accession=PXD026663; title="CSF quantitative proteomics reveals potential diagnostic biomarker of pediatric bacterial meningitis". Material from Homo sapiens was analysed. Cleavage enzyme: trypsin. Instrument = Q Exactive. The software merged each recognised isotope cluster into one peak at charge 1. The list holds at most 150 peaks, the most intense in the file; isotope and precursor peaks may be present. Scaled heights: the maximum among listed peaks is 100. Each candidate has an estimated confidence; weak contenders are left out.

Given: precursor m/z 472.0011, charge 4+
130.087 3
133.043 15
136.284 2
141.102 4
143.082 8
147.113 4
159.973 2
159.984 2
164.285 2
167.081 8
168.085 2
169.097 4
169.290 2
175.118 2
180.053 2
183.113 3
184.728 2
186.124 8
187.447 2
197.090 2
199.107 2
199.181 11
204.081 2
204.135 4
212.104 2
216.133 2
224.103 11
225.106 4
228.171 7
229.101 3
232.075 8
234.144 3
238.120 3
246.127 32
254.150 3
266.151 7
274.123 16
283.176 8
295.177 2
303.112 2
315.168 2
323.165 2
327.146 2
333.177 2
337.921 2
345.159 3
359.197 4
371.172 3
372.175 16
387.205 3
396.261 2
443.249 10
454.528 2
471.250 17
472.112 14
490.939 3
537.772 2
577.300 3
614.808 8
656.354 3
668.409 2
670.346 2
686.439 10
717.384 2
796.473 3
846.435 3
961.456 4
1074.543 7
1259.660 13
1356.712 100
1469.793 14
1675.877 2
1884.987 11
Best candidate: AAC[+57.0215]LLPK[+57.0215]LDELRDEGK, probability 0.90
Mods: carbamidomethylation on C3 and carbamidomethylation on K7
Chemical formula: C80H137N23O27S
Mass error: -1.2 ppm
Cleavages seen: 12 of 15
Protein: Albumin (ALB, P02768)
Protein positions: 199-214
Precursor neutral mass: 1883.975 Da
Residues whose order the peaks leave open: L11-D13
What each peak is: {"147.113": "y1", "204.135": "y2", "333.177": "y3", "717.384": "y6", "359.197": "y6²⁺", "846.435": "y7", "961.456": "y8", "1074.543": "y9", "537.772": "y9²⁺", "1259.660": "y10", "1356.712": "y11", "1469.793": "y12", "143.082": "b2", "303.112": "b3", "130.087": "y1-NH3", "186.124": "y2-H2O", "315.168": "y3-H2O", "670.346": "y11-NH3²⁺", "1884.987": "p", "345.159": "internal AC[+57.0215]L", "387.205": "internal C[+57.0215]LL", "396.261": "internal LPK[+57.0215]", "133.043": "imm C(cam)"}